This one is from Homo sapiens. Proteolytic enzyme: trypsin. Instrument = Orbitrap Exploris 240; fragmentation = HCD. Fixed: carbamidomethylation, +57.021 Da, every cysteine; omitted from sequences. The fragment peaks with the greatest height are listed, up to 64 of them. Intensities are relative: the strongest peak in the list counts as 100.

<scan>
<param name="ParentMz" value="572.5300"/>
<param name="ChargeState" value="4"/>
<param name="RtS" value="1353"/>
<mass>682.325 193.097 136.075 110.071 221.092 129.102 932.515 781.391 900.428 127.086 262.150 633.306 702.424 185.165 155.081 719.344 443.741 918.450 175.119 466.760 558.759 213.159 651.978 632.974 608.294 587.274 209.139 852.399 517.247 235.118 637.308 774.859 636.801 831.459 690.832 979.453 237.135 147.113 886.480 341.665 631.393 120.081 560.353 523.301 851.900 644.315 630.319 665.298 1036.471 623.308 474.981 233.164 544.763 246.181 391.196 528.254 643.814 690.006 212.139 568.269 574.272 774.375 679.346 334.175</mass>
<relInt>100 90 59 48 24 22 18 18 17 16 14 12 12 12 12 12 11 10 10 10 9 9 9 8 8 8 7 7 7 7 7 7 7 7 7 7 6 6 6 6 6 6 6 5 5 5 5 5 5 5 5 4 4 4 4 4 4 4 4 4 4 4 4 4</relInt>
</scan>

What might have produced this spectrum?
GYLGPPHQGPPMHHVPGHESR
Assignment confidence: 99%
Other candidates: n/a

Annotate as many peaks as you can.
Imm-H = 110.071, int(GP-CO) = 127.086, Imm-Y = 136.075, int(GP) = 155.081, y1 = 175.119, a2 = 193.097, int(HV-CO) = 209.139, b2 = 221.092, int(PH) = 235.118, int(HV) = 237.135, y2 = 262.150, b3 = 334.175, y6++ = 341.665, b4 = 391.196, int(PPHQG) = 517.247, y4 = 528.254, y15+++ = 568.269, b18+++ = 632.974, y11-H2O++ = 633.306, y18+++ = 651.978, y6-NH3 = 665.298, y6 = 682.325, y12++ = 690.832, y13++ = 719.344, y14-NH3++ = 774.859, y7 = 781.391, y15++ = 851.900, y15++ isotope = 852.399, y16++ = 900.428, y8 = 918.450

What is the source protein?
Cleavage stimulation factor subunit 2 (CSTF2, P33240), residues 345 to 365.